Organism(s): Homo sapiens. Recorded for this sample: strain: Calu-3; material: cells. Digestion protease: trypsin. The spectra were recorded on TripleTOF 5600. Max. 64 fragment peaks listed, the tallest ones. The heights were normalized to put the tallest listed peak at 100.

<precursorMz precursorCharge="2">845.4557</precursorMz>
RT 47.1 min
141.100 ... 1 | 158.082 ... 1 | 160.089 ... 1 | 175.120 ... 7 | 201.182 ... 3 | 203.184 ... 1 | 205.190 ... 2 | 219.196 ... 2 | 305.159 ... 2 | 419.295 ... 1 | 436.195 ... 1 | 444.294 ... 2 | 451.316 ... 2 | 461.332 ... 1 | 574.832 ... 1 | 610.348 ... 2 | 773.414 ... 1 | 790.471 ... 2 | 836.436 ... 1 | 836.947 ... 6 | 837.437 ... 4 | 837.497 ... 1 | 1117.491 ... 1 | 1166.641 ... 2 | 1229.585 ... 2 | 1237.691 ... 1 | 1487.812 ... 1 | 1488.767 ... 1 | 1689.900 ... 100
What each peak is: y1 175.120, y2-NH3 305.159, y3-NH3 436.195, b7-H2O^2 574.832, b8-H2O^2 610.348, b4 790.471, prec-H2O^2 836.436, prec-NH3^2 836.947, b7 1166.641, y10 1229.585, b8 1237.691, prec 1689.900
What it could be: {"[+304.2054]-RISEQFTAMFR": "99%"}
Modifications: an iTRAQ 8-plex tag on the N-terminus | Molecular formula: C68[13C]7H120N21[15N]O20S | Matched intensity: 82% | Backbone bonds with an ion: 5 of 10 | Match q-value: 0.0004 | Observed mass: 1688.897 Da